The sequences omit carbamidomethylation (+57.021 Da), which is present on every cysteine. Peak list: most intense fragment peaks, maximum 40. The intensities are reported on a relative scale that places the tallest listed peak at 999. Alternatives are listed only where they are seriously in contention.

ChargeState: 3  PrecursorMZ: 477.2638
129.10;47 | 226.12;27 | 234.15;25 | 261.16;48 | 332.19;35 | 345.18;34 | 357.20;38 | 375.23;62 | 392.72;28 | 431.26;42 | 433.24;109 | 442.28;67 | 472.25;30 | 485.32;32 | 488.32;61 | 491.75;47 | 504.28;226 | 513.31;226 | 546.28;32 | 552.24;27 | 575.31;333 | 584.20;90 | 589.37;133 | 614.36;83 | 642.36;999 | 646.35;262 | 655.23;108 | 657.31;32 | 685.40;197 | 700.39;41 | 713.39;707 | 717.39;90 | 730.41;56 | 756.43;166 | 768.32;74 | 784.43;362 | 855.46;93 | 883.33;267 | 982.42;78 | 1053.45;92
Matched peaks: 234.15: y2 +SK; 433.24: y4 +AQ; 504.28: y5 +A; 575.31: y6 +A; 646.35: y7 +A; 717.39: y8 +A; 442.28: b4; 513.31: b5 +A; 642.36: b6 +E; 713.39: b7 +A; 357.20: b7^2; 784.43: b8 +A; 392.72: b8^2; 855.46: b9 +A; 129.10: y1-H2O; 345.18: y3-NH3; 485.32: a5; 685.40: a7; 756.43: a8
First choice: RLTAAEAAAAAAQSK
Match probability: 0.99
PTMs: none | Elemental formula: C59H104N20O21 | Monoisotopic mass: 1428.7685 Da | Error: +0.8 ppm | Backbone bonds with an ion: 9 of 14 | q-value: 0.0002 | Source protein: Peroxisomal biogenesis factor 11 (PPAR00522_LOCUS13020, A0A7S0YFR0) | Position in protein: 172-186 | Stretches of unproven order: R1-A4, A12-Q13, S14-K15

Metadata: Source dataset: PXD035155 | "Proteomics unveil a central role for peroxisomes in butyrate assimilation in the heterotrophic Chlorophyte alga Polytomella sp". Biological source: Polytomella sp. SAG 198.80. Recorded for this sample: strain: SAG 198.80; material: cells; medium: HBP medium with butyrate (1 gC/L); time: exponential growth phase. Cleaved with trypsin. For these measurements the instrument was Q Exactive HF.